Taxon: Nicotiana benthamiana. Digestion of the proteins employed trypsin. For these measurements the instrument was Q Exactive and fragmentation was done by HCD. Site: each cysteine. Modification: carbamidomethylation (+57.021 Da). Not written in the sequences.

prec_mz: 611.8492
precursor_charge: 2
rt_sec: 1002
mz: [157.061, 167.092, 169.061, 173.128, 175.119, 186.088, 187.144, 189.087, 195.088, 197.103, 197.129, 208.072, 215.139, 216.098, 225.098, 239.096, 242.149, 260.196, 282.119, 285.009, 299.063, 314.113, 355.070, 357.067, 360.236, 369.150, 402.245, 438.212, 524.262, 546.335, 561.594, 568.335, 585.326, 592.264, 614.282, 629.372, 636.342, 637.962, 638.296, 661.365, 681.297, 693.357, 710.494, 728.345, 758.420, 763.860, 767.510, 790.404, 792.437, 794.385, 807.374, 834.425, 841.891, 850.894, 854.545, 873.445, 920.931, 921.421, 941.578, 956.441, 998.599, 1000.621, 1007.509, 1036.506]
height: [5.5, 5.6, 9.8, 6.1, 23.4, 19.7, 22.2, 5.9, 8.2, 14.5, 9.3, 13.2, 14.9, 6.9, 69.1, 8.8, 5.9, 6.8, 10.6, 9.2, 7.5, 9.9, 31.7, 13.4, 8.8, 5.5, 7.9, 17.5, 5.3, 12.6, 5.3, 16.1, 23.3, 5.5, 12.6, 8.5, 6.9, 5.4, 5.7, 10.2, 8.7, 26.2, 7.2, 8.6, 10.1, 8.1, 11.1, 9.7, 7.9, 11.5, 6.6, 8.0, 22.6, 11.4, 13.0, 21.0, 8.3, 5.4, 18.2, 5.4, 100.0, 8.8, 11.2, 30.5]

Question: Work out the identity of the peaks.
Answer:
- 175.119: y1
- 197.103: a2
- 225.098: b2
- 282.119: b3
- 369.150: b4
- 568.335: y11++
- 710.494: y6
- 767.510: y7
- 854.545: y8
- 941.578: y9
- 998.599: y10

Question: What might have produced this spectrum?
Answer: {"SHGSSGPVIIIR": 0.99}

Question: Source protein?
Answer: Serrate RNA effector molecule isoform X1 (LOC104214238, A0A1U7VB37, Nicotiana sylvestris), residues 391 to 402; it is shared, with other genes numbering 2.

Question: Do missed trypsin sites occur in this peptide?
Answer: Missed cleavages: none.

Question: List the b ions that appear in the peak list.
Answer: b2, b3 and b4.